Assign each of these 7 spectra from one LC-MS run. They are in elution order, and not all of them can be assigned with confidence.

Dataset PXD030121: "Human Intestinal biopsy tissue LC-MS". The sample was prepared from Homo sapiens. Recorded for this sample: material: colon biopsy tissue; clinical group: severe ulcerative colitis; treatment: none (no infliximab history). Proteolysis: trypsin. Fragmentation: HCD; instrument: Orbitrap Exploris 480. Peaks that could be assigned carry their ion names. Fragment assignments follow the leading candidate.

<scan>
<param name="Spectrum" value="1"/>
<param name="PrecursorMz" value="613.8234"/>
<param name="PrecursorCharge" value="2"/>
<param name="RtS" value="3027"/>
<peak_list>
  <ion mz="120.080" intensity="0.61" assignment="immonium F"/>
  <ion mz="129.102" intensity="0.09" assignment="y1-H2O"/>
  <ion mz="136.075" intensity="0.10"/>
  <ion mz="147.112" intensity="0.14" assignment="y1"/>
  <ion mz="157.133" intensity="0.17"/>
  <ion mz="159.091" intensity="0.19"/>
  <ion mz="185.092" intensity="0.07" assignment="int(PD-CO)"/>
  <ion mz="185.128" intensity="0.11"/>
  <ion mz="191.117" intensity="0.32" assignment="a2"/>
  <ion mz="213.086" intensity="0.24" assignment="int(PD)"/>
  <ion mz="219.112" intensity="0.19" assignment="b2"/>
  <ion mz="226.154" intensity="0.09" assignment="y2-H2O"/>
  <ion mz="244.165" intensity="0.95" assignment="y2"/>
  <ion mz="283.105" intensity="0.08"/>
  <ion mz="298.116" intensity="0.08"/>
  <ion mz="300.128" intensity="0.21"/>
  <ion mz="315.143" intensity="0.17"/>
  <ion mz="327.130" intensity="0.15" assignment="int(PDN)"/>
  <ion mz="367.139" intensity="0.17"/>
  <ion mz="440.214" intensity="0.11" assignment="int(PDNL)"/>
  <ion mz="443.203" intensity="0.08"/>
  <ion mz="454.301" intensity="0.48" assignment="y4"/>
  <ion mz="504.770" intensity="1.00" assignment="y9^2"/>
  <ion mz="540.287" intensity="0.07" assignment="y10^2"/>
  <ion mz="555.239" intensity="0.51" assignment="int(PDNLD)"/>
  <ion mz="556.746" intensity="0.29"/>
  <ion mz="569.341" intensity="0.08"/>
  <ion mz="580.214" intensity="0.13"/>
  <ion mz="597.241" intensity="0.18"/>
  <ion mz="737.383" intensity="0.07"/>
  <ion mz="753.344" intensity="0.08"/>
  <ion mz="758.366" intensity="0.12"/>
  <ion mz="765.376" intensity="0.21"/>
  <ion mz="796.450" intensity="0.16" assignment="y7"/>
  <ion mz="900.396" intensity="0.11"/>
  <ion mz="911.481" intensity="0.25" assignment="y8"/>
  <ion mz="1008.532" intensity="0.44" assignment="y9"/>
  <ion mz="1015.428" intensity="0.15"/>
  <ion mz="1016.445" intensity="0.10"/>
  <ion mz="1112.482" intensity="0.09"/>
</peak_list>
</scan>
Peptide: FAPDNLDPIPK
Match probability: 99%
Modified residues: none; Mass error: -1.7 ppm; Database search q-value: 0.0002; Neutral mass: 1225.632 Da

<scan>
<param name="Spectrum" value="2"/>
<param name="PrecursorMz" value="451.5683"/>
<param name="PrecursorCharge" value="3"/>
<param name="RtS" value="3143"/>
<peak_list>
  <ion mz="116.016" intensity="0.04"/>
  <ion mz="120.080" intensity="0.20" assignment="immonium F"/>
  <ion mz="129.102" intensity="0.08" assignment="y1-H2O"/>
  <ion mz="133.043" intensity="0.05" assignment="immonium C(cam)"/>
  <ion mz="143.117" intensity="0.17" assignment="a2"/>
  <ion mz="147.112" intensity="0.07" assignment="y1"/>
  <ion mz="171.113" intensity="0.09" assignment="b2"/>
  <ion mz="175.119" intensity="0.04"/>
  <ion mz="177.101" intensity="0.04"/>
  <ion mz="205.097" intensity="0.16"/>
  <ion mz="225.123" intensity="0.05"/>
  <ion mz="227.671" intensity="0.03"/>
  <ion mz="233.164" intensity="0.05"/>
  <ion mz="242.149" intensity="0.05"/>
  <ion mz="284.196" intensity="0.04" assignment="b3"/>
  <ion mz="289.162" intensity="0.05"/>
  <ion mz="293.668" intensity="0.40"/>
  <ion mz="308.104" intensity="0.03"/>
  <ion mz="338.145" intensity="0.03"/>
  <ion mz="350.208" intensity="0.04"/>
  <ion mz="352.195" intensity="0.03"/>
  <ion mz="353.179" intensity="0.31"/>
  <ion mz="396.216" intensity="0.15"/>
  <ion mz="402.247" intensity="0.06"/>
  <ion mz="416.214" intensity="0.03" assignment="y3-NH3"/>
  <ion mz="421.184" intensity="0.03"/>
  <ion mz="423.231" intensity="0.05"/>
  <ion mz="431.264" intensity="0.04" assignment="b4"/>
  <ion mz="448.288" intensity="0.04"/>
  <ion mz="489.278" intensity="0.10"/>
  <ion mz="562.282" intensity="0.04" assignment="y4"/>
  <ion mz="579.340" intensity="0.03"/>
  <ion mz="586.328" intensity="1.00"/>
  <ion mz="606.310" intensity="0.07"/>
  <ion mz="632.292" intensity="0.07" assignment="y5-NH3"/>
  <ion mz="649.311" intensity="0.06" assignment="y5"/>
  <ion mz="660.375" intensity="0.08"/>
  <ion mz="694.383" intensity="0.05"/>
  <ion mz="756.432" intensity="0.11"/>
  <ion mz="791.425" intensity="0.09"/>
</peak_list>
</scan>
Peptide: AVLFC[Carbamidomethyl]LSEDK[Carbamyl]K
Match probability: 75%
Neutral mass: 1351.683 Da

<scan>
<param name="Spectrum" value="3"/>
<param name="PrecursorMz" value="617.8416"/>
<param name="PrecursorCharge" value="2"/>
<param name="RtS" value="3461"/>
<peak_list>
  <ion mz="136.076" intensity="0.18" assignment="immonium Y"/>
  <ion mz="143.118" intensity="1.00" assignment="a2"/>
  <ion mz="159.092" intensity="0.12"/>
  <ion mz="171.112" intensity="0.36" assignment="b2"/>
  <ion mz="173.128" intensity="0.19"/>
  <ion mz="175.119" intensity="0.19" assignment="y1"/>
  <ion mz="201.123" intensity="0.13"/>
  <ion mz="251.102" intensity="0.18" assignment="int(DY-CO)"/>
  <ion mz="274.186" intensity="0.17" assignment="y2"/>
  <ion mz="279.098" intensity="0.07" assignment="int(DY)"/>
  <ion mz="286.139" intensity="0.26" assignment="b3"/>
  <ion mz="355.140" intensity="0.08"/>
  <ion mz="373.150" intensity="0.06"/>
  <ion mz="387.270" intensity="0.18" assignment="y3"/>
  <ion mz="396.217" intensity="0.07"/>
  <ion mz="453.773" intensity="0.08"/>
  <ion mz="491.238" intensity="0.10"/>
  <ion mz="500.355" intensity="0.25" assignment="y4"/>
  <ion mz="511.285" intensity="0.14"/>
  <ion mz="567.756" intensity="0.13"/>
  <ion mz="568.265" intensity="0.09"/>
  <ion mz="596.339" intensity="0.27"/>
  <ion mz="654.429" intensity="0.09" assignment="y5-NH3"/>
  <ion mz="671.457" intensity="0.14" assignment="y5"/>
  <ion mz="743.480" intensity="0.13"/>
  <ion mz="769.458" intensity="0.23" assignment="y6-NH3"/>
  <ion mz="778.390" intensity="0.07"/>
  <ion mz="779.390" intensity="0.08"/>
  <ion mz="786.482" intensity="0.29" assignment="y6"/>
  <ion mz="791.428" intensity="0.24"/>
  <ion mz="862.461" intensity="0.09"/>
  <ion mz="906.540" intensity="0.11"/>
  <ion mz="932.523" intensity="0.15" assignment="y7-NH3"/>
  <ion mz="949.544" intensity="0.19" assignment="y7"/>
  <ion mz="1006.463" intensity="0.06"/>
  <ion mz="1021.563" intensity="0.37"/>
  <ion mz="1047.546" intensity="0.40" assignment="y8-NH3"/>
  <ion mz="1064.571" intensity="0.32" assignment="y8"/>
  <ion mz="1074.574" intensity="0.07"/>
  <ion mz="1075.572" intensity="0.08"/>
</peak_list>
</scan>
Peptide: GIDYDK[Carbamyl]LIVR
Match probability: 90%
Modified residues: carbamylation on K6; Mass error: -2.5 ppm; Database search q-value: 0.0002; Neutral mass: 1233.669 Da

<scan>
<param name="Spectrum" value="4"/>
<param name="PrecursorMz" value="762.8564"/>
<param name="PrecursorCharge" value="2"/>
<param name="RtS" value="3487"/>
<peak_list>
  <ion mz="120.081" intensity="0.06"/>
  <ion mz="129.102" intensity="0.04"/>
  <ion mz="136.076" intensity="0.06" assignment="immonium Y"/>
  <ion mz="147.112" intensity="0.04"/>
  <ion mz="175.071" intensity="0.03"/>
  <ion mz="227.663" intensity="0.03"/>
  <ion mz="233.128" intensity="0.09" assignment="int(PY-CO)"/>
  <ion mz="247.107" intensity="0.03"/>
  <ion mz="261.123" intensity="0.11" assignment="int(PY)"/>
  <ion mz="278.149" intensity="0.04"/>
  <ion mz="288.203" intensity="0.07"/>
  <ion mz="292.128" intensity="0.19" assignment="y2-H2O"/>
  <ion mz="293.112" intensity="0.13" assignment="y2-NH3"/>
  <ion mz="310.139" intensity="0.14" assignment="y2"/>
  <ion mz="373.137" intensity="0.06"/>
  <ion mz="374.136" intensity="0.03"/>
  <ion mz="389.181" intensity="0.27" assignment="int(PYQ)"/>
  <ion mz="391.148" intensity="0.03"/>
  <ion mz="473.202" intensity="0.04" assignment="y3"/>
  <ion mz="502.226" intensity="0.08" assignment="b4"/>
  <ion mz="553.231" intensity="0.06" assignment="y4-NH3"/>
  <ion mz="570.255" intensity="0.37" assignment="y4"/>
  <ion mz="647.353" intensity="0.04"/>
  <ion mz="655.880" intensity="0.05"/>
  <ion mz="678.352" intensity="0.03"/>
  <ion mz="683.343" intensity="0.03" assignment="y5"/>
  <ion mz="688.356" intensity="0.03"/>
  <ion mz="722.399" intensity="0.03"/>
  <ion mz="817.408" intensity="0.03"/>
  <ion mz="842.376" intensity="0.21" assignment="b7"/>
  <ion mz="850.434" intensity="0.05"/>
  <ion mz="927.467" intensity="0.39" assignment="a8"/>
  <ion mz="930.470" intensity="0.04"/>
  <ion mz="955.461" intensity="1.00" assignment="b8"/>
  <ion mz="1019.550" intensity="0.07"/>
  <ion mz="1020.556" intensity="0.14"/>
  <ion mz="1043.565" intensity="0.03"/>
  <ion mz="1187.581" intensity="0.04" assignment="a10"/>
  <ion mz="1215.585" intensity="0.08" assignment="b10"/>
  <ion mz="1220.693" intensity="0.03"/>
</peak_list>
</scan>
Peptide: TREDGPWIPYQY
Match probability: 90%
Modified residues: none; Mass error: -4.1 ppm; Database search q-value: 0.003; Neutral mass: 1523.698 Da

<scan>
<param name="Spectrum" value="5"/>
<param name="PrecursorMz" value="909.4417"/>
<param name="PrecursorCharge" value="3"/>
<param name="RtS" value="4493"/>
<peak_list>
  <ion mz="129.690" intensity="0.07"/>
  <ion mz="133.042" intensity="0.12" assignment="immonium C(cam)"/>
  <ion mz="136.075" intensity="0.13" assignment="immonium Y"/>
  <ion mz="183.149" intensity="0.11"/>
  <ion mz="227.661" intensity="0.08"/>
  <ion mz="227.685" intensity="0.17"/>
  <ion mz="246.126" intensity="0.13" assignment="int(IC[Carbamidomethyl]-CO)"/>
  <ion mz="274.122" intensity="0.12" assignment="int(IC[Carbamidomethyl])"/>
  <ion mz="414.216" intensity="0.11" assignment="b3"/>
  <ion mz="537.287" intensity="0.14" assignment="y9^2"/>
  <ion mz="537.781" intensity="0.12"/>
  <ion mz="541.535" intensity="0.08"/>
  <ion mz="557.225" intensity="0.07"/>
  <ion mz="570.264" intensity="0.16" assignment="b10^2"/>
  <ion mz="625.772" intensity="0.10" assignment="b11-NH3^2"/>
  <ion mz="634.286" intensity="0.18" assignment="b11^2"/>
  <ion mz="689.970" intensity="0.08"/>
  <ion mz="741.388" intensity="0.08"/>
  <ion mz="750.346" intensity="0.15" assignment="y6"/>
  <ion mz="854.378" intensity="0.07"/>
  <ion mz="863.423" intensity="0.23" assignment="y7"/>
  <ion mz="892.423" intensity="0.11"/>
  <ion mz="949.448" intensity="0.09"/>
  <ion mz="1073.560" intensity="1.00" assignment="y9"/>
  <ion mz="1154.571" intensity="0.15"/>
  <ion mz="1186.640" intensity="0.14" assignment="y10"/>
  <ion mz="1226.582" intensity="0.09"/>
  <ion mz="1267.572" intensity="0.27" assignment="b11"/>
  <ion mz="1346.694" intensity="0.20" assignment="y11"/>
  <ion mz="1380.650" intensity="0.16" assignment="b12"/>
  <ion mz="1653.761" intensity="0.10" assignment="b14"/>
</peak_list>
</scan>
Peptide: IYHPNVDENGQIC[Carbamidomethyl]LPIISSENWK
Match probability: 90%
Modified residues: carbamidomethylation on C13; Mass error: -5.0 ppm; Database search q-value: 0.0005; Neutral mass: 2725.303 Da

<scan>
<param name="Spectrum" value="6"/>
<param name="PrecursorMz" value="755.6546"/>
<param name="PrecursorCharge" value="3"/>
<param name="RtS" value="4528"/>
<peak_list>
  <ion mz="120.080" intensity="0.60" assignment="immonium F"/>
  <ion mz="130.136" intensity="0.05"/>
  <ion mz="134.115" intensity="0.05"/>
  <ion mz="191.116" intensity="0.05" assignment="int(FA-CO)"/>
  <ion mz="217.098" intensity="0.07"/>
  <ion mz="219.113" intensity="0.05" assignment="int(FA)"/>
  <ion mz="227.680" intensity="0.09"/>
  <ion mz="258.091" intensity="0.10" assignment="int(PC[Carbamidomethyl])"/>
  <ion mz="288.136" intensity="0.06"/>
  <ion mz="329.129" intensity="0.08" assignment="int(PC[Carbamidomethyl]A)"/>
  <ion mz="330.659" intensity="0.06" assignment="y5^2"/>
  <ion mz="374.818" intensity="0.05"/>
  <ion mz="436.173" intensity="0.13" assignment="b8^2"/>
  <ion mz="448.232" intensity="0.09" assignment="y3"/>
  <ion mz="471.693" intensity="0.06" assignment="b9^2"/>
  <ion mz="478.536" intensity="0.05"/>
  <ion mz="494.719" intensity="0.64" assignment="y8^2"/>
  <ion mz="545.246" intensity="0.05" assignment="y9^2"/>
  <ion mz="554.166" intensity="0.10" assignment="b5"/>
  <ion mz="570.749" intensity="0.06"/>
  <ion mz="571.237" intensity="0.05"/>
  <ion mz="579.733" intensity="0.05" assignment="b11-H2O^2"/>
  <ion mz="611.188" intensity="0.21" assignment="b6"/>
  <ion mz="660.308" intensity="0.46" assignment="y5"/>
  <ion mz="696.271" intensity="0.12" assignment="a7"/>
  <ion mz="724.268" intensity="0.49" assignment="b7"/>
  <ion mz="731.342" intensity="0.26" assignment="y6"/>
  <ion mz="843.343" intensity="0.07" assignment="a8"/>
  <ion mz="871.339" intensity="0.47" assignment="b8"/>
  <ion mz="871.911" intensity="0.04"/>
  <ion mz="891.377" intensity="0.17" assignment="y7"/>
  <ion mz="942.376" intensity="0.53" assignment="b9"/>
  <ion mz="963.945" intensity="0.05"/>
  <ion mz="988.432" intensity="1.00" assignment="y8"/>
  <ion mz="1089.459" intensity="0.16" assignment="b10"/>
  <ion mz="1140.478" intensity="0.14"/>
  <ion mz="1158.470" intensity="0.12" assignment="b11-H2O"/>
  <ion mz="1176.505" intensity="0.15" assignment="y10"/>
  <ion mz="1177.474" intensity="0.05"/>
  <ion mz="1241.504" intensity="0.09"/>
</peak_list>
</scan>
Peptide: C[Pyro-carbamidomethyl]HSGEGLFAFSTPC[Carbamidomethyl]APDLC[Carbamidomethyl]R
Match probability: 70%
Neutral mass: 2263.942 Da

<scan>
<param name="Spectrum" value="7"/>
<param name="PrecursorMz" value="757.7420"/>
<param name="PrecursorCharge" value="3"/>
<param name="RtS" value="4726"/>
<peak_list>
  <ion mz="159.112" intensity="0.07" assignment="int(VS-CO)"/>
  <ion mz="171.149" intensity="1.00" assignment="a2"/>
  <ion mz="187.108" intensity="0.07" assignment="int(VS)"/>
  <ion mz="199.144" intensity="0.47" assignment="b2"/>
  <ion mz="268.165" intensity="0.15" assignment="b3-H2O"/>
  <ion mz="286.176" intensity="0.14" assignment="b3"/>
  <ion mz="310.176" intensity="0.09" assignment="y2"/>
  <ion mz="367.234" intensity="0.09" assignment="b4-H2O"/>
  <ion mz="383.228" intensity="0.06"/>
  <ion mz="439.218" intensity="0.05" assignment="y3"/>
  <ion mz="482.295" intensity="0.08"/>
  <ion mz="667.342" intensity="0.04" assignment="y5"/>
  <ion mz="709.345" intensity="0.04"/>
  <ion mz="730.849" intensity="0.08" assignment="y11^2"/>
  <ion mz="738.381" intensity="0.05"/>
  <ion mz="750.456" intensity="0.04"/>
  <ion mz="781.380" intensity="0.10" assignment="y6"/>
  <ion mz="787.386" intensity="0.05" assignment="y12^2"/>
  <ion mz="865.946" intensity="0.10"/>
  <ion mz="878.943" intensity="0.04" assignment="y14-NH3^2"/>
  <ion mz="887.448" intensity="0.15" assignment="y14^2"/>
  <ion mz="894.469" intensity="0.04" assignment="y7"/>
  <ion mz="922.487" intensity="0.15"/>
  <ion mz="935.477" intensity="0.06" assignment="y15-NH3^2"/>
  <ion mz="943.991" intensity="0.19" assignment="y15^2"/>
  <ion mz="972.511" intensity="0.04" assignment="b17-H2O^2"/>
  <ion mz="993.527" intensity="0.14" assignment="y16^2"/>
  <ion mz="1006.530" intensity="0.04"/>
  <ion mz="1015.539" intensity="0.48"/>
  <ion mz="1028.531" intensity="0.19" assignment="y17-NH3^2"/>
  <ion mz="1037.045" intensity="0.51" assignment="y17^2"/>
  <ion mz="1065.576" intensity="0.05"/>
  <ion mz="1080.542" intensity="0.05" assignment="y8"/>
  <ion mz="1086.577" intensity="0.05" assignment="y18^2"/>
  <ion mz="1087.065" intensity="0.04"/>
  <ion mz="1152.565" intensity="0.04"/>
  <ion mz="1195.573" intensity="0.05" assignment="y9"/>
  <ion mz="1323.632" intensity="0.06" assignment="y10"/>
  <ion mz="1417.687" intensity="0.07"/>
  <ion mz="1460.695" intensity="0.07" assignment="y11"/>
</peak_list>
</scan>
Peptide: VVSVLTVLHQDWLNGK[Carbamyl]EYK
Match probability: 80%
Neutral mass: 2270.204 Da